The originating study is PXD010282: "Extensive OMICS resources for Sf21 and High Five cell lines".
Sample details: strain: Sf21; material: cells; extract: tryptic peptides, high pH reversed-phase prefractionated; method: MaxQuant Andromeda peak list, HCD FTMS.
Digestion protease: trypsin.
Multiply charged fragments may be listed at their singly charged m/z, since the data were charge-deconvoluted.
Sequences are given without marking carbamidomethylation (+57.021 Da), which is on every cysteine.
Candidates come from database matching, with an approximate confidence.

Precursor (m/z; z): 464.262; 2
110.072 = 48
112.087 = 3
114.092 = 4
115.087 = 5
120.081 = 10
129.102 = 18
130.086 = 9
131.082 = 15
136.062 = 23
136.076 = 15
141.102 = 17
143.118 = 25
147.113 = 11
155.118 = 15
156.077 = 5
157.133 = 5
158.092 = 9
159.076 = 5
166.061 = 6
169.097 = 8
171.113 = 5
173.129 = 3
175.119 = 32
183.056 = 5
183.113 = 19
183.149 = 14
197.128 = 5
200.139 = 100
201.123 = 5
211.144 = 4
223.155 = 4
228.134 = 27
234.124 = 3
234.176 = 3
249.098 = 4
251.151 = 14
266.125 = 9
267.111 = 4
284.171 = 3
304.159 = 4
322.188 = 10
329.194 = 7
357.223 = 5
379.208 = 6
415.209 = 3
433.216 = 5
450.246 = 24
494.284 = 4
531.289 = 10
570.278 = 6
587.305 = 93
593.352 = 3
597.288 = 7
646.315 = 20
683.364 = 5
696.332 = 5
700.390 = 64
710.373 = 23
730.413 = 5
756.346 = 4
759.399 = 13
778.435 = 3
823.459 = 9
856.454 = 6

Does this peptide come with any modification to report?
Negative.

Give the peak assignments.
175.119 = y1, 322.188 = y2, 450.246 = y3, 587.305 = y4, 700.390 = y5, 228.134 = b2, 158.092 = y1-NH3, 433.216 = y3-NH3, 570.278 = y4-NH3, 683.364 = y5-NH3, 200.139 = a2, 223.155 = internal IH-CO, 251.151 = internal IH, 266.125 = internal HQ, 379.208 = internal IHQ, 110.072 = immonium H, 112.087 = immonium R-NH3, 120.081 = immonium F

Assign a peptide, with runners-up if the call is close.
NIIHQFR
Confidence in the match: 98%
Not ruled out: none

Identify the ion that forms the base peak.
What appears at m/z 200.139 is a2, namely the first 2 residues (NI), charge 1+, minus CO.

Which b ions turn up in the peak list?
b2.